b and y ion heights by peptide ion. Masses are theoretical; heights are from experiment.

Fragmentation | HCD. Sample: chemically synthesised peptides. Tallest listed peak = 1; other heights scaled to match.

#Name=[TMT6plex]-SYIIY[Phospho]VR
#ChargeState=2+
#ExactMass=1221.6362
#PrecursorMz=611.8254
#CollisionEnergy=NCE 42
* 175.119[1.00] <y1>
* 274.187[0.07] <y2>
* 317.202[0.19] <b1>
* 480.266[0.33] <b2>
* 517.217[0.08] <y3>
* 593.350[0.53] <b3>
* 630.301[0.09] <y4>
* 706.434[0.35] <b4>
* 743.385[0.09] <y5>
* 906.448[0.09] <y6>
* 949.463[0.09] <b5>
$$$$

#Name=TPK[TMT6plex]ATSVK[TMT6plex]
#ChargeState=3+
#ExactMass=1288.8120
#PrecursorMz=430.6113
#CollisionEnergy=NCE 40
* 199.108[0.18] <b2>
* 278.686[0.28] <b3++>
* 314.205[0.06] <b4++>
* 376.276[1.00] <y1>
* 475.344[0.38] <y2>
* 546.363[0.13] <y6++>
* 556.366[0.05] <b3>
* 562.376[0.69] <y3>
* 594.889[0.03] <y7++>
* 627.403[0.05] <b4>
* 663.424[0.24] <y4>
* 734.461[0.10] <y5>
$$$$

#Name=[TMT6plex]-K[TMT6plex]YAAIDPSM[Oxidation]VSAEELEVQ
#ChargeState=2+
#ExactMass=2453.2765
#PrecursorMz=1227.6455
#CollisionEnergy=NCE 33
* 147.076[0.16] <y1>
* 246.145[0.17] <y2>
* 375.187[0.02] <y3>
* 488.271[0.02] <y4>
* 587.428[0.16] <b1>
* 617.314[0.01] <y5>
* 726.402[0.23] <b9++>
* 746.357[0.01] <y6>
* 750.491[0.08] <b2>
* 775.936[0.27] <b10++>
* 819.452[0.16] <b11++>
* 821.529[0.13] <b3>
* 854.971[0.09] <b12++>
* 892.566[0.19] <b4>
* 919.492[0.22] <b13++>
* 984.013[0.31] <b14++>
* 1005.650[0.25] <b5>
* 1040.555[0.09] <b15++>
* 1105.077[0.13] <b16++>
* 1120.677[1.00] <b6>
* 1154.611[0.02] <b17++>
* 1304.761[0.03] <b8>
* 1334.614[0.01] <y12>
* 1451.797[0.03] <b9>
* 1550.865[0.02] <b10>
$$$$

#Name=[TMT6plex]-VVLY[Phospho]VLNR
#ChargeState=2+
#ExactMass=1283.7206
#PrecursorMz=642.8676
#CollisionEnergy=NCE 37
* 175.119[0.87] <y1>
* 289.162[0.44] <y2>
* 329.239[1.00] <b1>
* 402.246[0.12] <y3>
* 428.307[0.56] <b2>
* 429.218[0.01] <y6++>
* 501.314[0.08] <y4>
* 541.391[0.51] <b3>
* 744.344[0.10] <y5>
* 784.421[0.51] <b4>
* 857.428[0.21] <y6>
* 883.489[0.43] <b5>
* 956.497[0.48] <y7>
* 996.573[0.17] <b6>
* 1110.616[0.19] <b7>
$$$$

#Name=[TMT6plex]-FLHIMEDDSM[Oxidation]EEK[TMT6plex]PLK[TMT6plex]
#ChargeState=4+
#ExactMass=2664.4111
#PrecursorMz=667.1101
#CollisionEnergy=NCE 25
* 314.194[0.60] <b3++>
* 370.736[0.80] <b4++>
* 376.276[0.20] <y1>
* 436.257[0.20] <b5++>
* 500.778[0.40] <b6++>
* 558.292[0.20] <b7++>
* 586.413[0.40] <y3>
* 601.381[0.20] <y6++>
* 615.805[0.40] <b8++>
* 627.382[0.80] <b3>
* 642.658[0.20] <y12+++>
* 694.009[0.40] <b13+++>
* 718.415[0.40] <y8++>
* 775.929[0.20] <y9++>
* 833.442[0.40] <y10++>
* 897.963[0.80] <y11++>
* 963.484[1.00] <y12++>
$$$$

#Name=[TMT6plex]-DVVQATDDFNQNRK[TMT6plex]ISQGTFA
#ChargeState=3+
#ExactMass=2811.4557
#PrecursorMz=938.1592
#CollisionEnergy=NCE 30
* 237.123[0.10] <y2>
* 345.197[0.44] <b1>
* 395.193[0.02] <y4>
* 444.266[0.34] <b2>
* 523.251[0.02] <y5>
* 543.334[0.31] <b3>
* 610.283[0.03] <y6>
* 618.867[0.03] <y9++>
* 671.393[0.24] <b4>
* 675.888[0.02] <y10++>
* 723.367[0.01] <y7>
* 739.917[0.05] <y11++>
* 742.430[0.11] <b5>
* 796.939[0.04] <y12++>
* 843.477[0.05] <b6>
* 866.926[0.05] <b13++>
* 870.473[1.00] <y13++>
* 927.987[0.70] <y14++>
* 958.504[0.31] <b7>
* 985.500[0.04] <y15++>
* 1036.024[0.06] <y16++>
* 1045.555[0.02] <b14++>
* 1071.542[0.10] <y17++>
* 1073.531[0.33] <b8>
* 1080.625[0.03] <y8>
* 1102.097[0.05] <b15++>
* 1135.572[0.11] <y18++>
* 1145.613[0.02] <b16++>
* 1185.106[0.14] <y19++>
* 1209.642[0.02] <b17++>
* 1220.600[0.02] <b9>
* 1234.640[0.12] <y20++>
* 1334.643[0.02] <b10>
$$$$

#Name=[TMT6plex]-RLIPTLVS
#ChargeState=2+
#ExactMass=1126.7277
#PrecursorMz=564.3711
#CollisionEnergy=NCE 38
* 106.050[0.03] <y1>
* 205.118[0.18] <y2>
* 355.250[0.09] <b4++>
* 386.271[0.06] <b1>
* 405.774[0.67] <b5++>
* 462.316[1.00] <b6++>
* 499.355[0.04] <b2>
* 511.850[0.42] <b7++>
* 516.303[0.03] <y5>
* 612.439[0.12] <b3>
* 629.387[0.01] <y6>
* 810.540[0.31] <b5>
* 923.624[0.41] <b6>
$$$$

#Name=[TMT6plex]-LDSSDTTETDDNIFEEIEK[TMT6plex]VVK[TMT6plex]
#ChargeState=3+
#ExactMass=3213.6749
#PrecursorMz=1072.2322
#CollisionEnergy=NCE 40
* 343.254[0.30] <b1>
* 376.276[1.00] <y1>
* 458.281[0.72] <b2>
* 466.339[0.15] <y4++>
* 475.344[0.47] <y2>
* 545.313[0.14] <b3>
* 574.413[0.24] <y3>
* 587.402[0.07] <y6++>
* 632.345[0.08] <b4>
* 651.924[0.07] <y7++>
* 747.372[0.73] <b5>
* 789.979[0.10] <y9++>
* 848.420[0.24] <b6>
* 931.670[0.11] <y4>
* 949.468[0.26] <b7>
* 1060.713[0.21] <y5>
* 1078.510[0.23] <b8>
* 1173.797[0.13] <y6>
* 1294.585[0.14] <b10>
* 1302.840[0.07] <y7>
* 1409.612[0.14] <b11>
* 1523.655[0.14] <b12>
* 1578.951[0.12] <y9>
$$$$

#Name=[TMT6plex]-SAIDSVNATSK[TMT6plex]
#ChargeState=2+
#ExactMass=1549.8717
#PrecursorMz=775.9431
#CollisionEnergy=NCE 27
* 317.202[0.21] <b1>
* 376.276[0.19] <y1>
* 388.239[0.26] <b2>
* 463.308[0.21] <y2>
* 501.323[0.34] <b3>
* 564.355[0.17] <y3>
* 616.350[1.00] <b4>
* 635.393[0.16] <y4>
* 703.382[0.13] <b5>
* 749.435[0.27] <y5>
* 802.451[0.19] <b6>
* 848.504[0.07] <y6>
* 916.494[0.07] <b7>
* 935.536[0.53] <y7>
* 987.531[0.07] <b8>
* 1050.563[0.16] <y8>
* 1088.578[0.06] <b9>
* 1163.647[0.06] <y9>
* 1175.611[0.03] <b10>
* 1234.684[0.05] <y10>
$$$$

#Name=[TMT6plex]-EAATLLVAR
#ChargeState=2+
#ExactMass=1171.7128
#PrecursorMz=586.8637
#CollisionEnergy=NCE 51
* 175.119[0.76] <y1>
* 246.156[0.14] <y2>
* 345.224[0.06] <y3>
* 359.213[0.39] <b1>
* 430.250[0.40] <b2>
* 458.309[0.05] <y4>
* 501.287[0.64] <b3>
* 571.393[0.03] <y5>
* 602.335[1.00] <b4>
* 715.419[0.26] <b5>
* 743.477[0.02] <y7>
* 814.515[0.06] <y8>
* 828.503[0.05] <b6>
$$$$

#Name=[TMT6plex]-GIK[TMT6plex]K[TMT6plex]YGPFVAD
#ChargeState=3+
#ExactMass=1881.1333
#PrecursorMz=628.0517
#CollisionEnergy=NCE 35
* 134.045[0.37] <y1>
* 205.082[0.62] <y2>
* 287.192[0.12] <b1>
* 379.270[0.12] <b3++>
* 400.276[0.12] <b2>
* 548.271[0.06] <y5>
* 557.899[0.25] <b4++>
* 639.431[0.25] <b5++>
* 667.942[0.50] <b6++>
* 716.468[0.06] <b7++>
* 790.002[1.00] <b8++>
* 839.537[0.31] <b9++>
$$$$

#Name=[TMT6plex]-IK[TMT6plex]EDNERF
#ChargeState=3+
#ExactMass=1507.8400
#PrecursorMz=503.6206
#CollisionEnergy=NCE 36
* 166.086[0.14] <y1>
* 322.187[0.21] <y2>
* 343.254[0.14] <b1>
* 350.760[0.13] <b2++>
* 415.281[0.18] <b3++>
* 451.230[0.05] <y3>
* 472.794[1.00] <b4++>
* 529.816[0.44] <b5++>
* 565.273[0.55] <y4>
* 583.804[0.24] <y7++>
* 594.337[0.80] <b6++>
* 680.300[0.10] <y5>
* 809.342[0.10] <y6>
$$$$

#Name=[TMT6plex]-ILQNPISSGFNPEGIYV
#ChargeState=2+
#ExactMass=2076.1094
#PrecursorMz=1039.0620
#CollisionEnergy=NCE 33
* 281.150[0.26] <y2>
* 343.254[0.17] <b1>
* 456.338[0.17] <b2>
* 584.397[0.33] <b3>
* 677.350[0.27] <y6>
* 698.440[1.00] <b4>
* 791.393[0.03] <y7>
* 795.493[0.13] <b5>
* 908.577[0.76] <b6>
* 995.609[0.35] <b7>
* 1082.641[0.14] <b8>
* 1139.662[0.20] <b9>
* 1286.731[0.35] <b10>
* 1400.774[0.80] <b11>
* 1626.869[0.02] <b13>
* 1683.890[0.03] <b14>
$$$$